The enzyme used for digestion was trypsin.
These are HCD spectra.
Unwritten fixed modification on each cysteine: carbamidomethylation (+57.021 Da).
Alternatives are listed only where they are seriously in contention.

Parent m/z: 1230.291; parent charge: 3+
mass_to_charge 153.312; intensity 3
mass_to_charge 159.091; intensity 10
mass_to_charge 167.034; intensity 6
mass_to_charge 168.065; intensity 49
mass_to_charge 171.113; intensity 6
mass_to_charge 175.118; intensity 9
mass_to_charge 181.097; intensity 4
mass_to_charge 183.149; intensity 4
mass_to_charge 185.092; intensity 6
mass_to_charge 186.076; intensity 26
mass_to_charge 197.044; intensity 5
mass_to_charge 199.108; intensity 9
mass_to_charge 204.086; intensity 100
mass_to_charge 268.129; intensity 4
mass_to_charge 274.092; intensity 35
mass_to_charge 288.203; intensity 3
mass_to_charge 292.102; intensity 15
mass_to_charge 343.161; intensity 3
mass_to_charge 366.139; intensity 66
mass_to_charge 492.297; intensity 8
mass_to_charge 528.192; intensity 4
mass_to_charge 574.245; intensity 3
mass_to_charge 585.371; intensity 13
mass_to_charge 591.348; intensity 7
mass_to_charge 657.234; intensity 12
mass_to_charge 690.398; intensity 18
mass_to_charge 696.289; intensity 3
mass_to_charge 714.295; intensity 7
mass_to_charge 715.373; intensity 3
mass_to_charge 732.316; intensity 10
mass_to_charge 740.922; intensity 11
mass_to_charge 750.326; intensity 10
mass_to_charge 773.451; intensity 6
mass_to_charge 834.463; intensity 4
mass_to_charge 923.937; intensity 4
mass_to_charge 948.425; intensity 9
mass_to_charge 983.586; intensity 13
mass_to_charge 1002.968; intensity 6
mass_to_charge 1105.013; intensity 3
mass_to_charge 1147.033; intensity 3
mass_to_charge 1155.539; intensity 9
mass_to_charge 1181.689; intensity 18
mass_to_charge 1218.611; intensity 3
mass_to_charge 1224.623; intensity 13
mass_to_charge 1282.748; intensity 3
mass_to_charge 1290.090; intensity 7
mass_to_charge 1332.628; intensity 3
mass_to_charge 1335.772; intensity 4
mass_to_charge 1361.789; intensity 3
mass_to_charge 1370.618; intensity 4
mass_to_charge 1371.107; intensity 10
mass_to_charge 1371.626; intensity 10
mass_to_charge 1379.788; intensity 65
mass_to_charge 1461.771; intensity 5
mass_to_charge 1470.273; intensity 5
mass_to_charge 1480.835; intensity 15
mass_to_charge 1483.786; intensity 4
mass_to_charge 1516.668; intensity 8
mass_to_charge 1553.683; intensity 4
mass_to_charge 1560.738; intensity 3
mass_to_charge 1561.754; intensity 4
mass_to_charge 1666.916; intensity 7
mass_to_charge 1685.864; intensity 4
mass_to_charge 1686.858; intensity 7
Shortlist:
* GTTTGSSSAPTPSTVQTTTTSAWTPTPTPLSTPSIIR [0.90]
Modified residues: none
Formula: C158H258N42O59
Theoretical neutral mass: 3687.8479 Da
Matched intensity: 36%
Cleavages seen: 12 of 36
Observed mass: 3687.851 Da
Annotation:
  159.091 imm. W
  175.118 y1
  288.203 y2
  343.161 b4-18
  492.297 y9^2
  574.245 b7-18
  585.371 y5
  591.348 y11^2
  690.398 y13^2
  732.316 b9-18
  740.922 y14^2
  750.326 b9
  773.451 y7
  948.425 b11
  983.586 y9
  1181.689 y11
  1224.623 precursor-17^3
  1332.628 b15
  1361.789 y13-18
  1379.788 y13
  1470.273 y28^2
  1480.835 y14
  1666.916 y15